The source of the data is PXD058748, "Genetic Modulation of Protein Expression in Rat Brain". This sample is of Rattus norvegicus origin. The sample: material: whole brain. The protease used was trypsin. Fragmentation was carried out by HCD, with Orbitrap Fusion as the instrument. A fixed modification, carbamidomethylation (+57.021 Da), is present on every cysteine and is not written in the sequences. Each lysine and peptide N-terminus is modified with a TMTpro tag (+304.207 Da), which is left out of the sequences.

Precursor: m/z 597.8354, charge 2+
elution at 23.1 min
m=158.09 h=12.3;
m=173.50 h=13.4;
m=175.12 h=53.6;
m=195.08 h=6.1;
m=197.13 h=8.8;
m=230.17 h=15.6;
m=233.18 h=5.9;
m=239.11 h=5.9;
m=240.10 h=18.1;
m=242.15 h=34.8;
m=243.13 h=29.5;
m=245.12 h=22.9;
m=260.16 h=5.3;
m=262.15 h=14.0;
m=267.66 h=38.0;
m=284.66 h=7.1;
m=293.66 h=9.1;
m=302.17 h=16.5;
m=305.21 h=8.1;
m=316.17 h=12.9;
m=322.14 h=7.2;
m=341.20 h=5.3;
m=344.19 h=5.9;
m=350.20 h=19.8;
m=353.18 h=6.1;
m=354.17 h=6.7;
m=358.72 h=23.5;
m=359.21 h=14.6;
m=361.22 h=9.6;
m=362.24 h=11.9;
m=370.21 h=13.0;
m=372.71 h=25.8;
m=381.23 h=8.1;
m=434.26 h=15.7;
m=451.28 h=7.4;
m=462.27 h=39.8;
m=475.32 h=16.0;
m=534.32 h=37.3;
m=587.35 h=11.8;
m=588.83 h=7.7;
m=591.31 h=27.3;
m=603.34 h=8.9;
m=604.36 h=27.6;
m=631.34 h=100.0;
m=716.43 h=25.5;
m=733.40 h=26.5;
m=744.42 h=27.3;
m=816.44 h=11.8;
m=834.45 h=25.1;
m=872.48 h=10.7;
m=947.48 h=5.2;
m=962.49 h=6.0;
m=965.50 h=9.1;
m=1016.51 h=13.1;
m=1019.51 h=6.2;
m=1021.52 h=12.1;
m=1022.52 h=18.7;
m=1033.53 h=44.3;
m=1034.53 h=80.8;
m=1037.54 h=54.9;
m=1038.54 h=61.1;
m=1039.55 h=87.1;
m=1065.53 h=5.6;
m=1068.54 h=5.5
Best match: GLEETVSR
Match probability: 99%
Modified residues: only the fixed ones
Monoisotopic mass: 1193.6577 Da
Precursor error: -1.2 ppm
Intensity explained: 24%
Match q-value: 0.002
Species: Rattus norvegicus
Fragment matches:
* 175.12 = y1 +R
* 262.15 = y2 +S
* 361.22 = y3 +V
* 462.27 = y4 +T
* 591.31 = y5 +E
* 362.24 = b1 +G
* 475.32 = b2 +L
* 604.36 = b3 +E
* 733.40 = b4 +E
* 834.45 = b5 +T
* 158.09 = y1-NH3
* 245.12 = y2-NH3
* 344.19 = y3-NH3
* 816.44 = b5-H2O
* 588.83 = precursor-H2O++
* 305.21 = intact tag